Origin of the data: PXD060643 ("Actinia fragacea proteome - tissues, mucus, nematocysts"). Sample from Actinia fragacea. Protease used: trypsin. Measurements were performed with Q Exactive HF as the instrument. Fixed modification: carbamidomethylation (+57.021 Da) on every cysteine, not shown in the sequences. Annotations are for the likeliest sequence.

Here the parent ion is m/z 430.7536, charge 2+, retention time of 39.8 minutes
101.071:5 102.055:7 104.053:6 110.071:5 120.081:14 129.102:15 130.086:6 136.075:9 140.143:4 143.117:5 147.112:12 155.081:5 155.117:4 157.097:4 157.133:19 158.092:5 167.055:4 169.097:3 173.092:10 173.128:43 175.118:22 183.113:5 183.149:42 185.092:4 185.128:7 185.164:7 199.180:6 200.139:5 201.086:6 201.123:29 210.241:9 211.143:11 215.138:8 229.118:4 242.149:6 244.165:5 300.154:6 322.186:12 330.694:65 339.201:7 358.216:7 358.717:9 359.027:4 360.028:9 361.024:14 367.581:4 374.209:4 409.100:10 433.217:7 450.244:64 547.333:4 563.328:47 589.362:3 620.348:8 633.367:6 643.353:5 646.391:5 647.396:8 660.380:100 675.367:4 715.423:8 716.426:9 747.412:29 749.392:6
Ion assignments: {"101.071": "Q immonium", "120.081": "F immonium", "157.097": "int SP-CO", "158.092": "y1-NH3+", "173.128": "a2+", "175.118": "y1+", "183.113": "b2-H2O+", "183.149": "int PI-CO", "185.092": "int SP", "201.123": "b2+", "211.143": "int PI", "242.149": "int IQ", "322.186": "y2+", "330.694": "y5++", "339.201": "int PIQ", "374.209": "y6++", "433.217": "y3-NH3+", "450.244": "y3+", "563.328": "y4+", "643.353": "y5-NH3+", "660.380": "y5+", "747.412": "y6+"}
Ranked matches:
1. ISPIQFR (high)
Mods: none | Formula: C40H65N11O10 | Mass error: +1.2 ppm | Share of listed intensity explained: 64% | Protein match: Coatomer subunit alpha (LOC116294130, A0A6P8HXX5) | Neutral mass: 859.493 Da | Order taken from the database: none